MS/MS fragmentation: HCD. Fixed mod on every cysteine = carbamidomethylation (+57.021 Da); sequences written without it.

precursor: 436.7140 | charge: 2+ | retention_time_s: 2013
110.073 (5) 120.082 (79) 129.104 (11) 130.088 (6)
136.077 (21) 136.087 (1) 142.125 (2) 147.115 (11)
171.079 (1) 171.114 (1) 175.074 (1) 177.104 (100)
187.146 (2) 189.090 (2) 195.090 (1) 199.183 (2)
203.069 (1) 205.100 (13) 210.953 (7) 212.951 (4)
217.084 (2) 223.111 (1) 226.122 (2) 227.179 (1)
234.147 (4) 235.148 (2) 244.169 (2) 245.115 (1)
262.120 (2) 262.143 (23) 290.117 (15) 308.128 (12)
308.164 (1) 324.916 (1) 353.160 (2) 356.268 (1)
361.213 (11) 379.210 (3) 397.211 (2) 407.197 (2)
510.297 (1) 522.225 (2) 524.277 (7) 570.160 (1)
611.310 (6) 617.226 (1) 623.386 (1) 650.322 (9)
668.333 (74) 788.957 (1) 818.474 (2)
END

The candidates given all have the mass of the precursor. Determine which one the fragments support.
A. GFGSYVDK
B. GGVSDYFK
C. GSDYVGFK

The answer is A.

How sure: 0.99
What each peak is: 177.104 a2, 120.082 Imm-F, 668.333 y6, 262.143 y2, 136.077 Imm-Y, 290.117 internal GSY-H2O, 205.100 b2, 308.128 internal GSY, 147.115 y1, 361.213 y3, 129.104 y1-H2O, 650.322 y6-H2O, 524.277 y4, 611.310 y5, 130.088 y1-NH3, 407.197 internal GSYV, 262.120 b3, 245.115 y2-NH3